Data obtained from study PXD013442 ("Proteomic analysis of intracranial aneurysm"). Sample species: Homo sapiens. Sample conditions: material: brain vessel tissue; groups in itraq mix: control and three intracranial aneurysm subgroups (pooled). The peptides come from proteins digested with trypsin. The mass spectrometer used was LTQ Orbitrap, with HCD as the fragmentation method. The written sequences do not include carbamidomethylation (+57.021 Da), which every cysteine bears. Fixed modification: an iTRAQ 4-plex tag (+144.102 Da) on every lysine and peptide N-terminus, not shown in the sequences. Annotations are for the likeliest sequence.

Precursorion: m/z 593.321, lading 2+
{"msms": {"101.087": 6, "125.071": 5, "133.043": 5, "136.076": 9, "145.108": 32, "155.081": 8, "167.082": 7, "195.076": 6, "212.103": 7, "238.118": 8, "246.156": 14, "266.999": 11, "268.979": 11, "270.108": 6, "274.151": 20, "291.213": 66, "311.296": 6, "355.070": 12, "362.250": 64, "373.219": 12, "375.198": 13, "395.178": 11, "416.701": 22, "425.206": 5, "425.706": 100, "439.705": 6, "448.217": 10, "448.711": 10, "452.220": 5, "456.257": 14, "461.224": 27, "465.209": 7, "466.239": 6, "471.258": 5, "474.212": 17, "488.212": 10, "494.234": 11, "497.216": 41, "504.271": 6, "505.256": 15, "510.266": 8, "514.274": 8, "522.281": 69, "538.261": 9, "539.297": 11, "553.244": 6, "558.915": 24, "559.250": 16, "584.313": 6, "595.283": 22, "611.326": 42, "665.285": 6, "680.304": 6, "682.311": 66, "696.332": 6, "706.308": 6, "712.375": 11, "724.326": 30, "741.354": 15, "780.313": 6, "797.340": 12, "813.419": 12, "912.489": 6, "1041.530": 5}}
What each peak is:
514.274: y4
611.326: y5 +P
712.375: y6 +T
813.419: y7 +T
912.489: y8 +V
274.151: b1 +E
373.219: b2 +V
456.257: b3-H2O
246.156: a1
584.313: precursor-H2O 2+
145.108: cleaved tag
Call: EVTTPPNQR - 0.90
Modifications: only the fixed ones; Elemental formula: C47[13C]3H84N15[15N]O17; Source protein: Collagen alpha-1(XII) chain (COL12A1, Q99715); Taxon: Homo sapiens; Precursor neutral mass: 1184.627 Da; Order not fixed by the main ion series: P6-R9